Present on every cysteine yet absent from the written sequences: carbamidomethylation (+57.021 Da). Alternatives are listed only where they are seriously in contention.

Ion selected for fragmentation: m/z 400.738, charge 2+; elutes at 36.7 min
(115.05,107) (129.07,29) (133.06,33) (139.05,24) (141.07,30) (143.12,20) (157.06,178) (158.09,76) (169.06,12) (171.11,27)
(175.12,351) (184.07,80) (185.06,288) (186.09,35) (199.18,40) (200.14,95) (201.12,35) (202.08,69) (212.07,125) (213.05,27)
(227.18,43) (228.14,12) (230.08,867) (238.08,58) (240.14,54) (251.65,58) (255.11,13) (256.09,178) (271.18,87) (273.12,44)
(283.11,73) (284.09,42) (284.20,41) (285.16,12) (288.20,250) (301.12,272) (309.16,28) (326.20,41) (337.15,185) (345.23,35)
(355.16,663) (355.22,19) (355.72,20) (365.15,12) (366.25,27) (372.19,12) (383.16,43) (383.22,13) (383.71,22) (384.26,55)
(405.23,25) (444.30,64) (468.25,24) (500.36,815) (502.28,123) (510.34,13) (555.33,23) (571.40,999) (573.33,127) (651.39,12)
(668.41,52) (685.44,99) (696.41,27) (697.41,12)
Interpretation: N(+0.98)NAVLLR (confidence 95%)
Elemental formula: C34H61N11O11 | Intensity explained: 62% | Protein match: Enoyl-CoA delta isomerase 2 (ECI2, O75521) | Protein positions: 219-225 | Precursor neutral mass: 799.461 Da
Fragment annotation: y1 175.12 | y2 288.20 | y4 500.36 | y5 571.40 | y6 685.44 | b2 230.08 | b3 301.12 | y1-NH3 158.09 | y2-NH3 271.18 | y3-NH3 384.26 | y6-NH3 668.41 | b2-H2O 212.07 | b2-NH3 213.05 | b3-H2O 283.11 | b3-NH3 284.09 | b4-NH3 383.16 | a2 202.08 | a3 273.12 | internal AV-CO 143.12 | internal AV 171.11 | internal NA 186.09 | internal LL-CO 199.18 | internal LL 227.18 | internal AVL 284.20 | internal NAV 285.16

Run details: The sample was taken from Homo sapiens. Protease: trypsin. The method of fragmentation was HCD.